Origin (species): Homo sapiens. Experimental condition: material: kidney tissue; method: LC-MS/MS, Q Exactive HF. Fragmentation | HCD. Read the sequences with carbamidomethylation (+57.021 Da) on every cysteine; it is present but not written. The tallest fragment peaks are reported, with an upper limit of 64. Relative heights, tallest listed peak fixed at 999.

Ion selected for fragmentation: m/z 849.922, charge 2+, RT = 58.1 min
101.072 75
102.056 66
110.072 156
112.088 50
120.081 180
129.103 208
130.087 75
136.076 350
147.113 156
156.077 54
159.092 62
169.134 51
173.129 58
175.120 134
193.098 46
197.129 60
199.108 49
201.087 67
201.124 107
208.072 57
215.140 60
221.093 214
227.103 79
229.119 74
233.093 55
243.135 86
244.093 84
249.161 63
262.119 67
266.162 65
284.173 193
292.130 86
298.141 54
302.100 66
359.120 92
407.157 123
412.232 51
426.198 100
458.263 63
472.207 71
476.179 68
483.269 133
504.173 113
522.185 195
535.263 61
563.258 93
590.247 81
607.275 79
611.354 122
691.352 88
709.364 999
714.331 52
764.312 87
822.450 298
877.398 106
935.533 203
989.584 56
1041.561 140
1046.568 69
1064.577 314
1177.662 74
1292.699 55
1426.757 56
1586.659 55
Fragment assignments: 147.113 (y1 +K) | 284.173 (y2 +H) | 412.232 (y3 +Q) | 483.269 (y4 +A) | 709.364 (y6 +PE) | 822.450 (y7 +L) | 935.533 (y8 +L) | 1064.577 (y9 +E) | 1177.662 (y10 +I) | 1292.699 (y11 +D) | 221.093 (b2 +YG) | 292.130 (b3 +A) | 407.157 (b4 +D) | 522.185 (b5 +D) | 764.312 (b7 +IE) | 877.398 (b8 +L) | 129.103 (y1-H2O) | 130.087 (y1-NH3) | 266.162 (y2-H2O) | 691.352 (y6-H2O) | 1046.568 (y9-H2O) | 504.173 (b5-H2O) | 193.098 (a2) | 199.108 (internal-PE-CO) | 201.087 (internal-EA) | 201.124 (internal-DI-CO) | 215.140 (internal-IE-CO) | 227.103 (internal-PE) | 229.119 (internal-DI) | 243.135 (internal-IE) | 244.093 (internal-GAD) | 298.141 (internal-PEA) | 302.100 (internal-ADD) | 359.120 (internal-GADD) | 426.198 (internal-PEAQ) | 563.258 (internal-PEAQH) | 101.072 (imm Q) | 102.056 (imm E) | 110.072 (imm H) | 136.076 (imm Y)
Plausible peptides: {"YGADDIELLPEAQHK": "very high"}
Monoisotopic mass: 1697.8261 Da
Protein: C-1-tetrahydrofolate synthase, cytoplasmic (MTHFD1, P11586)
Protein positions: 834-848
Protein's organism: Homo sapiens
Observed mass: 1697.829 Da
Stretches of unproven order: Y1-G2, P10-E11